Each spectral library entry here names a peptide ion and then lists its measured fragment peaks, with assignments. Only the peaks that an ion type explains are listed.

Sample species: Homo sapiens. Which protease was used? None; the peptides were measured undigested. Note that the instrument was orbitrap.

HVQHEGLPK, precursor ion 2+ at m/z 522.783
(110.071 | 100) [imm. H] (688.315 | 78) [b6] (244.166 | 74) [y2] (209.140 | 51) [a2] (773.403 | 48) [a7] (129.102 | 44) [y1-H2O]
(147.113 | 30) [y1] (801.399 | 22) [b7] (226.155 | 18) [y2-H2O] (347.182 | 17) [b3-H2O] (631.294 | 17) [b5] (907.500 | 14) [y8]
(130.086 | 12) [y1-NH3] (437.213 | 12) [int HEGL] (680.372 | 8) [y6] (452.189 | 8) [int QHEG] (365.193 | 8) [b3] (502.252 | 8) [b4]
(808.432 | 7) [y7] (267.109 | 7) [int HE] (791.408 | 7) [y7-NH3] (266.125 | 7) [int QH] (249.099 | 6) [int HE-H2O] (324.130 | 5) [int HEG]
(414.270 | 5) [y4] (790.424 | 5) [y7-H2O] (395.168 | 5) [int QHE] (227.139 | 4) [y2-NH3] (670.307 | 4) [b6-H2O]
ID confidence: 0.99

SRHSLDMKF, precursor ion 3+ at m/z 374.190
(696.342 | 100) [b6] (120.081 | 79) [imm. F] (468.231 | 31) [b4] (166.086 | 23) [y1] (381.199 | 20) [b3] (244.141 | 19) [b2]
(110.071 | 19) [imm. H] (227.114 | 16) [b2-NH3] (440.237 | 15) [a4] (553.322 | 14) [a5] (173.128 | 11) [int SL-CO] (191.103 | 10) [b3²⁺]
(294.181 | 10) [y2] (339.670 | 8) [b6-H2O²⁺] (678.334 | 7) [b6-H2O] (679.319 | 7) [b6-NH3] (260.143 | 6) [int MK] (581.315 | 5) [b5]
(827.383 | 5) [b7] (450.220 | 5) [b4-H2O] (225.615 | 5) [b4-H2O²⁺] (316.151 | 4) [int SLD] (201.123 | 3) [int SL] (453.210 | 3) [int HSLD]
(225.098 | 3) [int HS] (353.204 | 3) [a3] (540.249 | 3) [y4] (425.222 | 2) [y3] (364.174 | 2) [b3-NH3] (799.390 | 2) [a7]
ID confidence: 0.99

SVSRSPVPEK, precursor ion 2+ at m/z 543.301
(685.399 | 100) [a7] (713.394 | 78) [b7] (373.208 | 31) [y3] (911.494 | 19) [a9] (159.113 | 19) [a2] (147.113 | 18) [y1]
(227.103 | 17) [int PE] (130.086 | 15) [y1-NH3] (129.102 | 14) [y1-H2O] (939.489 | 13) [b9] (199.108 | 12) [int PE-CO] (614.324 | 12) [b6]
(258.145 | 11) [y2-H2O] (517.273 | 10) [b5] (899.495 | 9) [y8] (276.156 | 8) [y2] (430.241 | 6) [b4] (586.329 | 5) [a6]
(187.108 | 4) [b2] (596.311 | 4) [b6-H2O] (500.247 | 3) [b5-NH3] (355.198 | 3) [y3-H2O] (489.278 | 2) [a5] (882.467 | 2) [y8-NH3]
(402.246 | 1) [a4] (169.134 | 1) [int PV-CO] (881.481 | 1) [y8-H2O] (499.263 | 1) [b5-H2O] (197.128 | 1) [int PV] (812.465 | 1) [y7]
(696.372 | 1) [b7-NH3] (695.383 | 1) [b7-H2O]
ID confidence: 0.99

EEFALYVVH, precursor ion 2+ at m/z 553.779
(120.081 | 100) [imm. F] (156.077 | 53) [y1] (136.076 | 36) [imm. Y] (110.071 | 35) [imm. H] (255.146 | 25) [y2] (231.098 | 23) [a2]
(388.150 | 13) [b3-H2O] (259.093 | 11) [b2] (517.277 | 11) [y4] (241.082 | 8) [b2-H2O]
ID confidence: 0.98

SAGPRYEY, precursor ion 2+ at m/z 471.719
(784.362 | 100) [y6] (131.081 | 94) [a2] (136.076 | 46) [imm. Y] (159.076 | 31) [b2] (182.081 | 31) [y1] (733.364 | 21) [a7]
(727.345 | 18) [y5] (311.183 | 9) [int GPR] (761.354 | 8) [b7] (855.401 | 8) [y7] (546.266 | 7) [int PRYE] (293.113 | 6) [y2-H2O]
(216.098 | 5) [b3] (766.353 | 5) [y6-H2O] (612.275 | 4) [y4-H2O] (630.288 | 4) [y4] (112.087 | 4) [imm. R-NH3]
ID confidence: 0.99